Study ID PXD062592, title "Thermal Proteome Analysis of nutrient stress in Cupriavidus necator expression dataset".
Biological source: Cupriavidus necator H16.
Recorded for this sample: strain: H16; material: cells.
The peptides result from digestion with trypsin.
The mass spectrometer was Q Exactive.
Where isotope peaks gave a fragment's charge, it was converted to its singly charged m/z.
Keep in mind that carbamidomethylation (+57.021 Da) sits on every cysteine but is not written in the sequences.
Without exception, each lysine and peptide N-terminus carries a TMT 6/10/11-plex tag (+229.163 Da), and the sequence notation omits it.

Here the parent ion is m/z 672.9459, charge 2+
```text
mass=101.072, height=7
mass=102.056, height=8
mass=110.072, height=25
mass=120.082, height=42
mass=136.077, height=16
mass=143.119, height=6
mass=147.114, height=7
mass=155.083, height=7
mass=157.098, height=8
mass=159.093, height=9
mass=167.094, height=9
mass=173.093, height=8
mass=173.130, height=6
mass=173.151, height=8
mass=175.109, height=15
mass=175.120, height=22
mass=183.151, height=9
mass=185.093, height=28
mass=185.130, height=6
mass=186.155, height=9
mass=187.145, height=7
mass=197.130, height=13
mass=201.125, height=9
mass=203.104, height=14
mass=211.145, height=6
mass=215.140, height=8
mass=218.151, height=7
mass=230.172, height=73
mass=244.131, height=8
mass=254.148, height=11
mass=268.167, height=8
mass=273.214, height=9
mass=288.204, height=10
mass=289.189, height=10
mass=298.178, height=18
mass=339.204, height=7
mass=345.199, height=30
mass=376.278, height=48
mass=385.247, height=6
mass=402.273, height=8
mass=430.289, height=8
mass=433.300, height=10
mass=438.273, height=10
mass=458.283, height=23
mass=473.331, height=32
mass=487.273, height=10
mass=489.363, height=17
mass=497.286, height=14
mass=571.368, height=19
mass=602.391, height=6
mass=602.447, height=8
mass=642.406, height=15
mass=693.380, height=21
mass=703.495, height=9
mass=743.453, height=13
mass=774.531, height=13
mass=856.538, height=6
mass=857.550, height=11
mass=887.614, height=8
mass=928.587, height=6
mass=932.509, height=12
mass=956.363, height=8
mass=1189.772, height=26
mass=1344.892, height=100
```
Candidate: DLLATILK
Match confidence: firm
PTMs: only the fixed ones | Chemical formula: C57[13C]8H115N11[15N]2O16 | Calculated monoisotopic mass: 1343.8794 Da | Matched intensity: 40% | Bond coverage: 7 of 7 | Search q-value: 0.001 | Residues whose order the peaks leave open: none
Fragment matches:
```text
mass=101.072, height=7 (unknown)
mass=102.056, height=8 (unknown)
mass=110.072, height=25 (unknown)
mass=120.082, height=42 (unknown)
mass=136.077, height=16 (unknown)
mass=143.119, height=6 (unknown)
mass=147.114, height=7 (unknown)
mass=155.083, height=7 (unknown)
mass=157.098, height=8 (unknown)
mass=159.093, height=9 (unknown)
mass=167.094, height=9 (unknown)
mass=173.093, height=8 (unknown)
mass=173.130, height=6 (unknown)
mass=173.151, height=8 (unknown)
mass=175.109, height=15 (unknown)
mass=175.120, height=22 (unknown)
mass=183.151, height=9 (unknown)
mass=185.093, height=28 (unknown)
mass=185.130, height=6 (unknown)
mass=186.155, height=9 (unknown)
mass=187.145, height=7 (unknown)
mass=197.130, height=13 (unknown)
mass=201.125, height=9 (unknown)
mass=203.104, height=14 (unknown)
mass=211.145, height=6 (unknown)
mass=215.140, height=8 (unknown)
mass=218.151, height=7 (unknown)
mass=230.172, height=73 (whole tag)
mass=244.131, height=8 (unknown)
mass=254.148, height=11 (unknown)
mass=268.167, height=8 (unknown)
mass=273.214, height=9 (unknown)
mass=288.204, height=10 (unknown)
mass=289.189, height=10 (unknown)
mass=298.178, height=18 (unknown)
mass=339.204, height=7 (unknown)
mass=345.199, height=30 (b1)
mass=376.278, height=48 (y1)
mass=385.247, height=6 (unknown)
mass=402.273, height=8 (unknown)
mass=430.289, height=8 (a2)
mass=433.300, height=10 (unknown)
mass=438.273, height=10 (unknown)
mass=458.283, height=23 (b2)
mass=473.331, height=32 (unknown)
mass=487.273, height=10 (unknown)
mass=489.363, height=17 (y2)
mass=497.286, height=14 (unknown)
mass=571.368, height=19 (b3)
mass=602.391, height=6 (unknown)
mass=602.447, height=8 (y3)
mass=642.406, height=15 (b4)
mass=693.380, height=21 (unknown)
mass=703.495, height=9 (y4)
mass=743.453, height=13 (b5)
mass=774.531, height=13 (y5)
mass=856.538, height=6 (b6)
mass=857.550, height=11 (unknown)
mass=887.614, height=8 (y6)
mass=928.587, height=6 (unknown)
mass=932.509, height=12 (unknown)
mass=956.363, height=8 (unknown)
mass=1189.772, height=26 (unknown)
mass=1344.892, height=100 (precursor)
```